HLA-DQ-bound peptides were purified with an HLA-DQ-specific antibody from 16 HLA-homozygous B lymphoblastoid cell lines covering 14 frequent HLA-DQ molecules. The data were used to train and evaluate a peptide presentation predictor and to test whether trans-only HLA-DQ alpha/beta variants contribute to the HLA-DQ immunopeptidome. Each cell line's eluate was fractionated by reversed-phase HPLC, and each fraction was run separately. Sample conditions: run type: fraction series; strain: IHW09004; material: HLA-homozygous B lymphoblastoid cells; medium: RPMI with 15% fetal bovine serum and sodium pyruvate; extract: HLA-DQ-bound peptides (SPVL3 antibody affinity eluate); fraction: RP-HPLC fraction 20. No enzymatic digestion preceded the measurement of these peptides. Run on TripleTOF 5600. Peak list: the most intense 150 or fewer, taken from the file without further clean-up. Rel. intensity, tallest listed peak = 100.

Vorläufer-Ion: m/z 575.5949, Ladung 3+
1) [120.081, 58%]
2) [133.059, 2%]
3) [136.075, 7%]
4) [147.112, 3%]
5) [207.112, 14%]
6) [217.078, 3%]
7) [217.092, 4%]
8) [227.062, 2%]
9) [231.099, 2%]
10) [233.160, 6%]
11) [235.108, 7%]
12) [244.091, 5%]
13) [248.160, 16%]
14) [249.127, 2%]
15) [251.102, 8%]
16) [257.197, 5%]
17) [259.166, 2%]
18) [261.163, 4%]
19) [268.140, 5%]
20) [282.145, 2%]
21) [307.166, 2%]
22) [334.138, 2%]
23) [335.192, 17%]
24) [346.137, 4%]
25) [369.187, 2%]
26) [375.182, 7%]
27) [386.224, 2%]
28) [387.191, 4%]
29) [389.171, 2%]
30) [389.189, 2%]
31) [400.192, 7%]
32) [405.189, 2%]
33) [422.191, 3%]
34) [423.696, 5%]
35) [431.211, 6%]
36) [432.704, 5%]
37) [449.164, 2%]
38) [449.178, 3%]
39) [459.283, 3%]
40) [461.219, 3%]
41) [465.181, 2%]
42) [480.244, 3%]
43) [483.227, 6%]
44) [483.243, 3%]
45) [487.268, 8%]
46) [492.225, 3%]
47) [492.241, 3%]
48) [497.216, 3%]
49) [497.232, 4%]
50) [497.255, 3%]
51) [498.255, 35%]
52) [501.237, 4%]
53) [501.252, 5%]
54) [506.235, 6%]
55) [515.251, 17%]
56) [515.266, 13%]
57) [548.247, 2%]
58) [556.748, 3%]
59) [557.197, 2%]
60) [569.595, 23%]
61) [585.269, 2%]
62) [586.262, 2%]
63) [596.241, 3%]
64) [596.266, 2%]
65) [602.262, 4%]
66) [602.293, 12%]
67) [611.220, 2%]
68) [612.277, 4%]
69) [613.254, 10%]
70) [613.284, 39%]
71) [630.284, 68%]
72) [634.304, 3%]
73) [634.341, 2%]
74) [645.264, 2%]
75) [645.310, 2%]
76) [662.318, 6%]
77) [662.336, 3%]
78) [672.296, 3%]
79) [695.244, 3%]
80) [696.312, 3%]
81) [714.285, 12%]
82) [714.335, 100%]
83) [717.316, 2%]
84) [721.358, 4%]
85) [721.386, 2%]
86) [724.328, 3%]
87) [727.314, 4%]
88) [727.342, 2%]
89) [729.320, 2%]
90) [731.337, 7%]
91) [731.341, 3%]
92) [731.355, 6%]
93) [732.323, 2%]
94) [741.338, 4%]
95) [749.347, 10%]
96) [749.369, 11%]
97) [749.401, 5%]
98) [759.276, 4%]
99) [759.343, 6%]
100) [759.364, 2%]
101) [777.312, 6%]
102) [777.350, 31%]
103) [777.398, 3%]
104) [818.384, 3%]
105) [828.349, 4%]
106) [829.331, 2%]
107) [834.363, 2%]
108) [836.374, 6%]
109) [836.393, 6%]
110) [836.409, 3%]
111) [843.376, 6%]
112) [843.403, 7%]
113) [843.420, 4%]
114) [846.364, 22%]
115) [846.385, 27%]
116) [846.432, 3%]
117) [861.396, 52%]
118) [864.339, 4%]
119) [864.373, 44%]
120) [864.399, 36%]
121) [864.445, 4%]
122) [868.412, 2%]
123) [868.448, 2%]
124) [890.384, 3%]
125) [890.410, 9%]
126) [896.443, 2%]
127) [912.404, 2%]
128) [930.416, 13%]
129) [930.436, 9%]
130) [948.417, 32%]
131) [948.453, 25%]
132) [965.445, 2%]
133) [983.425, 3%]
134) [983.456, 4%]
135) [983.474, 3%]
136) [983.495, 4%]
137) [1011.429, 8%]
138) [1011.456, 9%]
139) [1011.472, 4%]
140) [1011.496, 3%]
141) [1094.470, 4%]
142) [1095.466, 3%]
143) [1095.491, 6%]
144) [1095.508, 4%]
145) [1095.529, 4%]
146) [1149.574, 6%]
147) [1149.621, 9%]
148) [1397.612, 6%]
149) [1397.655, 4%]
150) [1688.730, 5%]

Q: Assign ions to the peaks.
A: y1 (147.11) | y2 (248.16) | y3 (335.19) | y4 (498.26) | y5 (613.28) | y6 (714.34) | y7 (861.40) | y7++ (431.21) | y8 (948.42) | y9 (1095.49) | y9++ (548.25) | y12++ (741.34) | b2 (244.09) | b3 (400.19) | b4 (501.24) | b5 (630.28) | b6 (777.35) | b7 (864.37) | b7++ (432.70) | b8 (1011.46) | b8++ (506.24) | b9++ (556.75) | y4-H2O (480.24) | y5-NH3 (596.27) | y6-H2O (696.31) | y7-H2O (843.38) | y7-H2O++ (422.19) | y8-H2O (930.42) | b2-NH3 (227.06) | b4-H2O (483.23) | b5-H2O (612.28) | b5-NH3 (613.25) | b6-H2O (759.34) | b7-H2O (846.36) | b7-H2O++ (423.70) | b8-H2O++ (497.23) | b9-H2O (1094.47) | a7 (836.39) | a8 (983.46) | precursor-H2O+++ (569.60) | int FS-CO (207.11) | int TE (231.10) | int FS (235.11) | int YS (251.10) | Imm-F (120.08) | Imm-Y (136.08) | b9-H2O M+1 (1095.47)

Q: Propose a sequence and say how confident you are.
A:
  DQRTEFSFTDYSTK, probability 99%

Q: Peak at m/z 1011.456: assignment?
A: Identity of m/z 1011.456: b8 - the first 8 residues (DQRTEFSF), charge 1+.